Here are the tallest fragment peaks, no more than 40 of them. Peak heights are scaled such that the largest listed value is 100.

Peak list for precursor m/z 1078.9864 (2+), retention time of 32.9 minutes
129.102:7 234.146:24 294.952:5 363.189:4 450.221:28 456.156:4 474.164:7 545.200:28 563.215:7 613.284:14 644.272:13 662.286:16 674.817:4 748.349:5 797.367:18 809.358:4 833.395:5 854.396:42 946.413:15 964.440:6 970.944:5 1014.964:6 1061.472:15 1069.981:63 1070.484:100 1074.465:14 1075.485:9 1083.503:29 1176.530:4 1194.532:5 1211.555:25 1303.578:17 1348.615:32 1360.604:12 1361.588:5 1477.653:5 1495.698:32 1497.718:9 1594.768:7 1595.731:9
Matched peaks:
y2 +SK 234.146
y3 +E 363.189
y4 +S 450.221
y5 +Y 613.284
y7 +PS 797.367
y8 +G 854.396
y10 +TQ 1083.503
y11 +Q 1211.555
y12 +H 1348.615
y12²⁺ 674.817
y13 +F 1495.698
y13²⁺ 748.349
y14 +V 1594.768
y15²⁺ +A 833.395
y18²⁺ +GSM 970.944
b6 563.215
b7 +V 662.286
b8 +F 809.358
b9 +H 946.413
b10 +Q 1074.465
b12 +TQ 1303.578
b13 +G 1360.604
y1-H2O 129.102
y9-H2O 964.440
y11-NH3 1194.532
y13-H2O 1477.653
b5-H2O 474.164
b6-H2O 545.200
b7-H2O 644.272
parent-H2O²⁺ 1069.981
parent-NH3²⁺ 1070.484
What it could be: {"ESGSMAVFHQTQGPSYSESK": 0.99}
Modifications: none
Monoisotopic mass: 2155.9480 Da
Bonds covered: 13 of 19
Protein's organism: Homo sapiens
Observed mass: 2155.958 Da

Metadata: This one is from Homo sapiens. Dissociation method: HCD.